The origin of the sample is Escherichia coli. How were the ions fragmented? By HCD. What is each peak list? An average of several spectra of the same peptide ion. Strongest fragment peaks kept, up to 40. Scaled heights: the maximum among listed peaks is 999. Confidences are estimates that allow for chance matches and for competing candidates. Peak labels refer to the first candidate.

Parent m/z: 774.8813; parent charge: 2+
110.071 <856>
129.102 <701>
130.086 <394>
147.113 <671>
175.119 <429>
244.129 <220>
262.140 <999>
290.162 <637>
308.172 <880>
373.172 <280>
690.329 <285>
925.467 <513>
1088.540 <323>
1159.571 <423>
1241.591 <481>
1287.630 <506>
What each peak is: 262.14 (y2); 308.17 (b3); 110.07 (immonium H); 129.10 (y1-18); 147.11 (y1); 290.16 (b3-18); 925.47 (b8); 1287.63 (b11); 1241.59 (y10); 1159.57 (b10); 130.09 (y1-17); 1088.54 (b9); 373.17 (y3-17); 244.13 (y2-18)
Ranking:
#1 GLHFQRGEYAQDK: 0.99
PTMs: none
Chemical formula: C68H101N21O21
Bonds covered: 6 of 12
Protein: dTDP-4-dehydrorhamnose 3,5-epimerase (rfbC, P37745)
Protein positions: 60-72
Order not fixed by the main ion series: G1-H3, F4-E8